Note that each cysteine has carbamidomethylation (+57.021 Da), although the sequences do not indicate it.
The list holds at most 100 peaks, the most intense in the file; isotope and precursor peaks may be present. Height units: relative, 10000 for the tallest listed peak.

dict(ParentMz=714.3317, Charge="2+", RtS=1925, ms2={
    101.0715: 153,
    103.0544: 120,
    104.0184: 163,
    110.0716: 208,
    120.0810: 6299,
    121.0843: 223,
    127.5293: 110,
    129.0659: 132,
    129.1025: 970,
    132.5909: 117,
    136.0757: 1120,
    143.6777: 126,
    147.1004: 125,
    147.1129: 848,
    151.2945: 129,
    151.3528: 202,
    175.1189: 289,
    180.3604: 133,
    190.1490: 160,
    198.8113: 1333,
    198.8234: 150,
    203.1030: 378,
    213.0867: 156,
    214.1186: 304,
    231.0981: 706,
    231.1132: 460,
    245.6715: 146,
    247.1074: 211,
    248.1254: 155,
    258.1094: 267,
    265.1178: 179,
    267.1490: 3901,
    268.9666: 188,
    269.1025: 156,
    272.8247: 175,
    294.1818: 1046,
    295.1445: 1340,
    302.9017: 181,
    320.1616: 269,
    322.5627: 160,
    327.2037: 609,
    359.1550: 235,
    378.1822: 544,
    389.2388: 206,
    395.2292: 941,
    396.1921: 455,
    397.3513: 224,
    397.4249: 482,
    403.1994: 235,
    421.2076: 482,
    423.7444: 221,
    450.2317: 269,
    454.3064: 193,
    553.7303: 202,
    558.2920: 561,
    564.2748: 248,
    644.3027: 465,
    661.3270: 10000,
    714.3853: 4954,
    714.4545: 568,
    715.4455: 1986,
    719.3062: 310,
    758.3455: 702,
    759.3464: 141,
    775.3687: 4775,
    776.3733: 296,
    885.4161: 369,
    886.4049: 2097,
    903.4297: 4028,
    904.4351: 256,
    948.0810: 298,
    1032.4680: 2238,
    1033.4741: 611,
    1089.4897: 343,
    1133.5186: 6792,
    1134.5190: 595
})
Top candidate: FFTEQNPNSSTR
Estimated probability: 0.99
Competing matches: none in contention
Modified residues: none; Molecular formula: C61H90N18O22; Calculated mass: 1426.6477 Da; Bonds covered: 8 of 11; Order not shown by the fragments: S9-T11
Assignments: 175.12 y1+ | 450.23 y4+ | 564.27 y5+ | 661.33 y6+ | 775.37 y7+ | 903.43 y8+ | 1032.47 y9+ | 1133.52 y10+ | 295.14 b2+ | 396.19 b3+ | 644.30 y6-NH3+ | 758.35 y7-NH3+ | 885.42 y8-H2O+ | 886.40 y8-NH3+ | 378.18 b3-H2O+ | 267.15 a2+ | 203.10 internal-TE-CO | 213.09 internal-TE-H2O | 231.10 internal-TE | 258.11 internal-EQ | 359.16 internal-TEQ | 101.07 immonium Q | 120.08 immonium F | 121.08 immonium F iso1 | 759.35 y7-NH3+ iso1 | 776.37 y7+ iso1 | 904.44 y8+ iso1 | 1033.47 y9+ iso1 | 1134.52 y10+ iso1

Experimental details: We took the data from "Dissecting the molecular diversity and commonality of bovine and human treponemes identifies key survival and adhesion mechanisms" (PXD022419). Experimental condition: organism: Treponema phagedenis; material: cell pellet. Proteolysis: trypsin. Measured on Q Exactive.